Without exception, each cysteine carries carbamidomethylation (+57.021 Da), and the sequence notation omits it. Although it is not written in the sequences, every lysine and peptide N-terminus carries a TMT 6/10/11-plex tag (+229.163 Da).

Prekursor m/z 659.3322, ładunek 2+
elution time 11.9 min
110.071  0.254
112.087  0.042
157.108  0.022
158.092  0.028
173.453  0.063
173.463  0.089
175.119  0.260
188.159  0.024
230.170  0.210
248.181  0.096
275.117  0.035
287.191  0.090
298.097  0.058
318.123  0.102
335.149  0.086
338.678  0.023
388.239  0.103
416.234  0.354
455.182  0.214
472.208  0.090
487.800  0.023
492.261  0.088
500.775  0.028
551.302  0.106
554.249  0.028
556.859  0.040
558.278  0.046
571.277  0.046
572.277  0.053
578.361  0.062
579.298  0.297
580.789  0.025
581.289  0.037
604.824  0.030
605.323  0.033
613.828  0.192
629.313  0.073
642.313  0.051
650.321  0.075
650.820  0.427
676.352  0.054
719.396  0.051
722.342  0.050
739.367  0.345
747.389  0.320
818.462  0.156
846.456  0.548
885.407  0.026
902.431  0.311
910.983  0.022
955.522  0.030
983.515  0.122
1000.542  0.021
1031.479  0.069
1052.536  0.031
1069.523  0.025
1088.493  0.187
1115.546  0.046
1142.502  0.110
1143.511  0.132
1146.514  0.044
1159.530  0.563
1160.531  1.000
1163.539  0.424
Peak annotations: imm(H) = 110.071 | imm(R-NH3) = 112.087 | y1-H2O = 157.108 | y1-NH3 = 158.092 | y1 = 175.119 | whole tag = 230.170 | b1 = 287.191 | internal HC = 298.097 | y2-NH3 = 318.123 | y2 = 335.149 | a2 = 388.239 | b2 = 416.234 | y3-NH3 = 455.182 | y3 = 472.208 | b7^2+ = 492.261 | a3 = 551.302 | y4-NH3 = 554.249 | y4 = 571.277 | b8^2+ = 572.277 | b3 = 579.298 | y5 = 642.313 | precursor-H2O^2+ = 650.321 | precursor-NH3^2+ = 650.820 | b4 = 676.352 | a5 = 719.396 | y6-NH3 = 722.342 | y6 = 739.367 | b5 = 747.389 | a6 = 818.462 | b6 = 846.456 | y7-NH3 = 885.407 | y7 = 902.431 | a7 = 955.522 | b7 = 983.515 | y8 = 1031.479
Best hit: GEYPAVHCR
Reliability: near certain
Competing matches: -
Molecular formula: C54[13C]4H89N16[15N]O16S
Share of listed intensity explained: 59%
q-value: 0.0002
Source protein: Solute carrier family 15 member 2 (SLC15A2, Q16348)
Residues: 554-562
Organism: Homo sapiens
Neutral mass: 1316.650 Da
Order not shown by the fragments: none

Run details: Derived from Homo sapiens. Digestion: trypsin. MS/MS on Orbitrap Fusion, fragmentation by HCD.